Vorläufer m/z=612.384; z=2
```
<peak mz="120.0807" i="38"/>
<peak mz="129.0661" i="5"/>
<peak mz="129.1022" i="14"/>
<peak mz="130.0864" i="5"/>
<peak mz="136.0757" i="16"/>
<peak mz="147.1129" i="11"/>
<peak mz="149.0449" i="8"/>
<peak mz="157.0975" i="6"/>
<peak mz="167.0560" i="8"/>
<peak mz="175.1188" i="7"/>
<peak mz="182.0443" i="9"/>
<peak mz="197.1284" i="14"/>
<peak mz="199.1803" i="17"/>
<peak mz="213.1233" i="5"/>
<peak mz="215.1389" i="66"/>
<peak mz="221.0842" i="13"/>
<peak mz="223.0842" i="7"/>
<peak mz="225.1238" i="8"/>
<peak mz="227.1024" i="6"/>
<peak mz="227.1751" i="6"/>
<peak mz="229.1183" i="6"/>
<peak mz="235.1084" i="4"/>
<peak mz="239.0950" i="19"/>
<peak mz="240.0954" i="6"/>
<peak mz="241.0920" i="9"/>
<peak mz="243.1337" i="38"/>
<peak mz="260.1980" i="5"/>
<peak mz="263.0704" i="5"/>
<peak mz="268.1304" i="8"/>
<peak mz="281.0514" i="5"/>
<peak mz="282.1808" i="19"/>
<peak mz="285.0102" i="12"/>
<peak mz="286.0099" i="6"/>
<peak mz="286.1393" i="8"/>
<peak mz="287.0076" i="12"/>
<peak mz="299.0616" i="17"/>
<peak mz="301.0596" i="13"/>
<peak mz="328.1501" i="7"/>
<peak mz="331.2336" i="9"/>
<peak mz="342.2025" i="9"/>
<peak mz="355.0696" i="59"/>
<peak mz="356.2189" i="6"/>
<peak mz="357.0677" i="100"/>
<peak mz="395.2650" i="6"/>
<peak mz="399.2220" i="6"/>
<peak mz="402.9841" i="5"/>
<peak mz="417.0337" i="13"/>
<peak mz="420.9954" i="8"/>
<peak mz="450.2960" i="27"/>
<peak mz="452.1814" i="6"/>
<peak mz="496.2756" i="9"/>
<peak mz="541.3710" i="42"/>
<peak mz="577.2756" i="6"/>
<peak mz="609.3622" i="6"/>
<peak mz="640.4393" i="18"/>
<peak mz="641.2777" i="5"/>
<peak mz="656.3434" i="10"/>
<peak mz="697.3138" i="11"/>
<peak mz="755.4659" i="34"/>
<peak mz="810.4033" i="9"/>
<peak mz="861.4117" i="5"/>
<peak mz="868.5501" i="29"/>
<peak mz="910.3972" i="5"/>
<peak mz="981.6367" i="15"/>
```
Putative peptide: EIILDVPLALK
Conf.: medium
Competing matches: EIIIDVPLALK, very low
These differ only by I and L, which have the same mass.
Matched peaks for the leading candidate: y1-18 129.1022 | y1-17 130.0864 | y1 147.1129 | a2 215.1389 | b2-18 225.1238 | b2 243.1337 | y2 260.1980 | int(PLA) 282.1808 | y3 331.2336 | int(ILD) 342.2025 | b3 356.2189 | int(PLAL) 395.2650 | y5 541.3710 | y6 640.4393 | y7 755.4659 | y8 868.5501 | y9 981.6367

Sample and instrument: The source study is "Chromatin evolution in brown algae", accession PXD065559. Sample conditions: organism: Undaria pinnatifida; medium: Provasoli enriched seawater; extract: acid-extracted histones, in-gel trypsin digest; method: Orbitrap Astral, data-dependent acquisition. The proteins were cleaved with trypsin. Fragmentation technique: HCD.